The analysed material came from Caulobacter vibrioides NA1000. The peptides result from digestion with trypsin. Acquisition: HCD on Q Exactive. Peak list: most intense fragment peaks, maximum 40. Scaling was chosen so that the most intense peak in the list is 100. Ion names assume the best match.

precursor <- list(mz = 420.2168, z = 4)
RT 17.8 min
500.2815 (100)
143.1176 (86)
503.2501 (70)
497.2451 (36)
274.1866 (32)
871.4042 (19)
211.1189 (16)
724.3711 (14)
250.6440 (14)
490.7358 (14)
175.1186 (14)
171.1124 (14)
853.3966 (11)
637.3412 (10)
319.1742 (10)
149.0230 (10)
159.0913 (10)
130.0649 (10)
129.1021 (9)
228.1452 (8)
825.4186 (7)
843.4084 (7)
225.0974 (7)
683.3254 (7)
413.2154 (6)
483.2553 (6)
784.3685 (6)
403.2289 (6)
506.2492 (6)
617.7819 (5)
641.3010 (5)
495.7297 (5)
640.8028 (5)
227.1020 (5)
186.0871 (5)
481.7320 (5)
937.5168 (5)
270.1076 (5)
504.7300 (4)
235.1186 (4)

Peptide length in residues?
Residue count: 15.

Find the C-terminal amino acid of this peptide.
R, arginine.

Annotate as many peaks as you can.
y1+ +R = 175.1186; y2+ +V = 274.1866; y3+ +E = 403.2289; y4+ +P = 500.2815; y4++ = 250.6440; y5+ +H = 637.3412; y5++ = 319.1742; y6+ +S = 724.3711; y7+ +T = 825.4186; y7++ = 413.2154; y8++ +W = 506.2492; y11++ +PGD = 640.8028; y13+++ +AR = 503.2501; b2+ +GL = 171.1124; y4-NH3+ = 483.2553; y8-H2O++ = 497.2451; a2+ = 143.1176; internal SH = 225.0974; internal PE = 227.1020; internal AR = 228.1452; internal HP = 235.1186; internal PGD = 270.1076; imm(W) = 159.0913; y11++ M+1 = 641.3010

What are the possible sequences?
  GLARPGDWTSHPEVR [near certain]

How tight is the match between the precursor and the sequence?
The error is -0.1 ppm relative to the theoretical m/z of 420.2169.